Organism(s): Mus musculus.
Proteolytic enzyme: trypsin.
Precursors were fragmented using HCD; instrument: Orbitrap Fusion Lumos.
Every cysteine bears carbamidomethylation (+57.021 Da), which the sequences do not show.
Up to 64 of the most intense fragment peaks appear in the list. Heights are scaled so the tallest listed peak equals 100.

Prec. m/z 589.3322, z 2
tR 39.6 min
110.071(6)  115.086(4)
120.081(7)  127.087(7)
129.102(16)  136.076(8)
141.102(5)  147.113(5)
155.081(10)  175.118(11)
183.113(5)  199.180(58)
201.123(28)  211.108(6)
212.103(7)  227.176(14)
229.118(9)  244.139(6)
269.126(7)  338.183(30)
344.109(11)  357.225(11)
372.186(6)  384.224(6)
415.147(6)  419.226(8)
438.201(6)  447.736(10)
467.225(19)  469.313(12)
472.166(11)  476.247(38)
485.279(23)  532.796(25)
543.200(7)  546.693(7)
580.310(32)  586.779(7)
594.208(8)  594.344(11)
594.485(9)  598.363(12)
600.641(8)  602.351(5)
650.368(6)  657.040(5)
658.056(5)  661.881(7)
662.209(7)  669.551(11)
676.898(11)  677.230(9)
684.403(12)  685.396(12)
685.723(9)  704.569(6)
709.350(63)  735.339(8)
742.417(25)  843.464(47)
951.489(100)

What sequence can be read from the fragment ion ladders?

Given a precursor m/z of 589.3322 and a charge of 2+, the neutral mass equals 1176.650 Da.

Reading from the C-terminal end, the y series starts at water plus a proton (19.018):
y1 175.118: +156.100 = R
y2 338.183: +163.065 = Y
y3 467.225: +129.042 = E
y4 580.310: +113.085 = L/I
y5 709.350: +129.040 = E
y 951.489: +242.139 = a gap that fits E + L/I, or K + N (order open)
Whole peptide (MH+) minus the last y ion: 226.17 = perhaps L/I + L/I

From a start of one proton (1.007), the b ions read from the N-terminal end:
b2 227.176: +226.169 = perhaps L/I + L/I
b 469.313: +242.137 = a gap that fits E + L/I, or K + N (order open)
b 598.363: +129.050 = E

Combined: {226.169}{242.137}ELEYR. These steps give only the mass of each gap. I and L are not distinguished.

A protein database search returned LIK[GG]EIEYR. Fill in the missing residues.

- LI: calculated 226.168, observed 226.169
- K[GG]: calculated 242.138, observed 242.137
Peptide mass: 1176.650 Da (calculated).

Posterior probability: 99%
Annotation: imm(Y) at 136.076, y1 at 175.118, a2 at 199.180, b2 at 227.176, y2 at 338.183, int(K[GG]E) at 372.186, y3 at 467.225, b3 at 469.313, y6 2+ at 476.247, y7 2+ at 532.796, y4 at 580.310, b4 at 598.363, y5 at 709.350, y6 at 951.489